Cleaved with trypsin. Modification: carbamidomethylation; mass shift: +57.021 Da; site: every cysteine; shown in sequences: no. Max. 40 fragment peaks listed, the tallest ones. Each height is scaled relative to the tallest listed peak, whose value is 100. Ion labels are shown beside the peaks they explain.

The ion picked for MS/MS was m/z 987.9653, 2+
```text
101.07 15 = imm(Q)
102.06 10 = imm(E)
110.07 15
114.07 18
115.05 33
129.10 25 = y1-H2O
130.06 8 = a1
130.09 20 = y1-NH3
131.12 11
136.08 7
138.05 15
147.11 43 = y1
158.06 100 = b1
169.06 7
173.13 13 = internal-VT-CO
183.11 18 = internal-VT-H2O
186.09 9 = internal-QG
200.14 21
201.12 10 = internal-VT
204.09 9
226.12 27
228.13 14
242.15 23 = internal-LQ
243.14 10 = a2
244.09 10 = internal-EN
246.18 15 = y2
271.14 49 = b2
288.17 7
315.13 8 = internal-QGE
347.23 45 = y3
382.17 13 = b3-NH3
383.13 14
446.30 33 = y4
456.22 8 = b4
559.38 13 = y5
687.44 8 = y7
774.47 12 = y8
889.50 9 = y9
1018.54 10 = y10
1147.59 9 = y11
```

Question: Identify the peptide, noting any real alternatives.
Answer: (carb)-NLQGENEEEDSGAIVTVK
Conf.: 85%
Could also be: none

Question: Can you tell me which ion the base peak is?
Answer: m/z 158.06 corresponds to b1, i.e. the first residue (N), charge 1+.